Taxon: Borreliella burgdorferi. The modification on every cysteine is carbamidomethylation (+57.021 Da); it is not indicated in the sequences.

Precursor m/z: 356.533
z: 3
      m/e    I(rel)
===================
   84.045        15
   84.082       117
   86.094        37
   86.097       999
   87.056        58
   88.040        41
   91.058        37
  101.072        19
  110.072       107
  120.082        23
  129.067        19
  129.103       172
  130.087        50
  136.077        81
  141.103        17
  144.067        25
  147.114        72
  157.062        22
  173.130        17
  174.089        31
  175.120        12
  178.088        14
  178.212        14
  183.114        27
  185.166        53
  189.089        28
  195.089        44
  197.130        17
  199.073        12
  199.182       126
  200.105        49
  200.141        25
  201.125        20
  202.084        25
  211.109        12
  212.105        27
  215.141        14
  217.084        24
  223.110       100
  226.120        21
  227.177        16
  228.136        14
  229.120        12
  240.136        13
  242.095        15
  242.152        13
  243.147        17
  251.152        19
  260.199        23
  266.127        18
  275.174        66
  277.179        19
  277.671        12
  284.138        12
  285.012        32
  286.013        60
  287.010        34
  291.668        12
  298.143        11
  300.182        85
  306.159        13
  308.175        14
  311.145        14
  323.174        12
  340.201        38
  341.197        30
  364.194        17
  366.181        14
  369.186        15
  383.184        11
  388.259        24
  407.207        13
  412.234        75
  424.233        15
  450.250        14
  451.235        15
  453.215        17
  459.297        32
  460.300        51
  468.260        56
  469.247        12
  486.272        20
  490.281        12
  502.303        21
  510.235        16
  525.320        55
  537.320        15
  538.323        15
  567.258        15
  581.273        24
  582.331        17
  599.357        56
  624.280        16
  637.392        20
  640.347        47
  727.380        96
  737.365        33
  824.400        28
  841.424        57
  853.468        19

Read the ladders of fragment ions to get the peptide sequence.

The neutral mass of the precursor (m/z 356.533, 3+) is 1066.577 Da.

In the y series, reading runs from the C-terminus and begins at water plus a proton (19.018):
y1 147.114: +128.096 = K
y? 275.174: +128.060 = a gap that could be Q, or A + G
y? 412.234: +137.060 = H
y? 525.320: +113.086 = L/I
y? 640.347: +115.027 = perhaps D
y? 727.380: +87.033 = S
y? 841.424: +114.044 = N
Going from the last y ion to the whole peptide (MH+): 226.16 = perhaps L/I + L/I

These steps get as far as <gap 226.16>NS<gap 115.027>LH<gap 128.060>K, leaving the gaps open. Leu and Ile weigh the same, so both are written L.

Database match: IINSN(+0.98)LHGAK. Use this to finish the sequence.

Gap 226.16 -> II (226.168)
Gap 115.027 -> N(+0.98) (115.027)
Gap 128.060 -> GA (128.059)
Its calculated mass is 1066.577 Da, and the precursor gives 1066.577.

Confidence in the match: 0.99
Assignments: y1 at 147.11 | y3 at 275.17 | y4 at 412.23 | y5 at 525.32 | y6 at 640.35 | y7 at 727.38 | y7^2 at 364.19 | y8 at 841.42 | b2 at 227.18 | y1-H2O at 129.10 | y1-NH3 at 130.09 | y2-H2O at 200.14 | y2-NH3 at 201.13 | y8-NH3 at 824.40 | y9-NH3^2 at 469.25 | a2 at 199.18 | int GA-CO at 101.07 | int GA at 129.07 | int NS-CO at 174.09 | int HG at 195.09 | int NS at 202.08 | int IN at 228.14 | int N(+0.98)L at 229.12 | int LH at 251.15 | int HGA at 266.13 | int LHG at 308.18 | int N(+0.98)LH at 366.18 | int SN(+0.98)LH at 453.22 | immonium K-NH3 at 84.08 | immonium L/I at 86.10 | immonium N at 87.06 | immonium H at 110.07